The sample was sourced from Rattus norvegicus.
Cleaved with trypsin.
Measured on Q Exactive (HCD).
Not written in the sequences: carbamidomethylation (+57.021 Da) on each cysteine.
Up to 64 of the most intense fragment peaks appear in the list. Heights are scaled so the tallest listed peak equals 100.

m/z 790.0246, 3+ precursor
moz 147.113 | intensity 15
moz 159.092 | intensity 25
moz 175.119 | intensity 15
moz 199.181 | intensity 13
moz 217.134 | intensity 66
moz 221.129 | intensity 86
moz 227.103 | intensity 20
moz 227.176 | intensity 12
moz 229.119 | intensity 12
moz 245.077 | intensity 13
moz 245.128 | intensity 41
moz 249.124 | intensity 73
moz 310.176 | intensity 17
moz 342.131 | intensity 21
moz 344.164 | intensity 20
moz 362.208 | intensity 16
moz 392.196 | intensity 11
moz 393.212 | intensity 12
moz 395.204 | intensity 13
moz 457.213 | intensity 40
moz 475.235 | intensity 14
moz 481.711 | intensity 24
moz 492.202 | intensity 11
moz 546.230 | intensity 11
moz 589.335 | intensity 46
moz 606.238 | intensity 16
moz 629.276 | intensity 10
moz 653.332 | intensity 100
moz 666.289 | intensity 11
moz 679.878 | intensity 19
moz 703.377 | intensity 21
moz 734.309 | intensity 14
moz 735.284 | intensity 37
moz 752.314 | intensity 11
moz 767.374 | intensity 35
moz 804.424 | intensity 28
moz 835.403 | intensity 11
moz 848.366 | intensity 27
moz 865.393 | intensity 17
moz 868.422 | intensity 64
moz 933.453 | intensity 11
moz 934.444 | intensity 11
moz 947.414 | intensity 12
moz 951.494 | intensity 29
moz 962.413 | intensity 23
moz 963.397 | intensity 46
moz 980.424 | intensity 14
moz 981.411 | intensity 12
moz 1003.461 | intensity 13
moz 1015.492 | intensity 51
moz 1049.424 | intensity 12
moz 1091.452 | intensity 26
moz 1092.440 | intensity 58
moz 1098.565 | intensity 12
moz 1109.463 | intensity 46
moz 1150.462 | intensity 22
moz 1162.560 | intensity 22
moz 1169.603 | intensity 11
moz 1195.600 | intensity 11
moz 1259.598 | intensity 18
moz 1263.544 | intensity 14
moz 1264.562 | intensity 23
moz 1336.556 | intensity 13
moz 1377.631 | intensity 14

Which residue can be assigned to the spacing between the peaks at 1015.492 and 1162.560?
A gap of 147.068 fits phenylalanine (F), residue mass 147.068.

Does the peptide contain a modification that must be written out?
Yes, the peptide has oxidation on M17.

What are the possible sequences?
QWGHNELDEPFFTNPVM[+15.9949]YK
Est. probability: 0.90

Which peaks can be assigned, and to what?
* 147.113 = y1
* 159.092 = imm W
* 217.134 = int(PF-CO)
* 227.103 = int(EP)
* 229.119 = int(LD)
* 245.077 = int(DE)
* 245.128 = int(PF)
* 310.176 = y2
* 342.131 = int(DEP)
* 344.164 = int(PVM[+15.9949])
* 392.196 = int(PFF)
* 393.212 = y3-CH4SO
* 457.213 = y3
* 481.711 = b8-H2O++
* 492.202 = b4-NH3
* 546.230 = b9-H2O++
* 589.335 = y5-CH4SO
* 606.238 = b5-NH3
* 653.332 = y5
* 703.377 = y6-CH4SO
* 734.309 = b6-H2O
* 735.284 = b6-NH3
* 752.314 = b6
* 767.374 = y6
* 804.424 = y7-CH4SO
* 848.366 = b7-NH3
* 865.393 = b7
* 868.422 = y7
* 951.494 = y8-CH4SO
* 962.413 = b8-H2O
* 963.397 = b8-NH3
* 980.424 = b8
* 1015.492 = y8
* 1091.452 = b9-H2O
* 1092.440 = b9-NH3
* 1098.565 = y9-CH4SO
* 1109.463 = b9
* 1162.560 = y9
* 1259.598 = y10
* 1336.556 = b11-NH3
Probably co-isolated: TFLLDGDEVIITGHCQGDGYR/3 at m/z 789.37, with y1 175.119, b2 249.124, b3 362.208, y3 395.204, y9 1049.424, y10 1150.462